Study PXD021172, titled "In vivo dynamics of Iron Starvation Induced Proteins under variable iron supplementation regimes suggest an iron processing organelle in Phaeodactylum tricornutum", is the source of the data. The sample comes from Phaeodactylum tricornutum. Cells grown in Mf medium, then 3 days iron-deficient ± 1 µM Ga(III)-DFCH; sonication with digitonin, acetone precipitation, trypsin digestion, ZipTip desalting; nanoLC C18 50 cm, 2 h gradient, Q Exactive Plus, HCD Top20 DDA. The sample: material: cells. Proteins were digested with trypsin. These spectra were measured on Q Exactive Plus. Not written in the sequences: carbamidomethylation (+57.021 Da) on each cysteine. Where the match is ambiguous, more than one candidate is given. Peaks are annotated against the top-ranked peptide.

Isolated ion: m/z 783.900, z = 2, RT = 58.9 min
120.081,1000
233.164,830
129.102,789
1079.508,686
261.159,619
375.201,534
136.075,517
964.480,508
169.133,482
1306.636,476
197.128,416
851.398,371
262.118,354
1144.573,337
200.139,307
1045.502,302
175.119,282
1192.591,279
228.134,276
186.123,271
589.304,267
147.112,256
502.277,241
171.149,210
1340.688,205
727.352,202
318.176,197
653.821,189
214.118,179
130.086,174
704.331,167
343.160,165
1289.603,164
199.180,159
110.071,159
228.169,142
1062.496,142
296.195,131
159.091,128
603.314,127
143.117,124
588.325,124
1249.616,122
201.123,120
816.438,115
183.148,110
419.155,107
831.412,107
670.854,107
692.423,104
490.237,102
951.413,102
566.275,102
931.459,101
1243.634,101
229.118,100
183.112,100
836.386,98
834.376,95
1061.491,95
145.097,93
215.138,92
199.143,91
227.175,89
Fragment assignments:
y_1 147.112
y_3 318.176
y_5 589.304
y_6 704.331
y_7 851.398
y_8 964.480
y_9 1079.508
y_10 1192.591
y_12++ 727.352
b_2 261.159
b_3 375.201
b_5 603.314
b_10 1249.616
b_11 1306.636
b_11++ 653.821
y_1-H2O 129.102
y_1-NH3 130.086
y_7-NH3 834.376
y_9-H2O 1061.491
b_11-NH3 1289.603
a_2 233.164
int NL-CO 200.139
int LD-CO 201.123
int NL 228.134
int LD 229.118
int FN 262.118
int NLD 343.160
Imm-F 120.081
ID: IFNLDLFDRDGNK
Reliability: confident, 99%
Molecular formula: C70H107N19O22
Calculated monoisotopic mass: 1565.7838 Da
Backbone bonds with an ion: 11 of 12
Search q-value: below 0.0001
Neutral mass: 1565.785 Da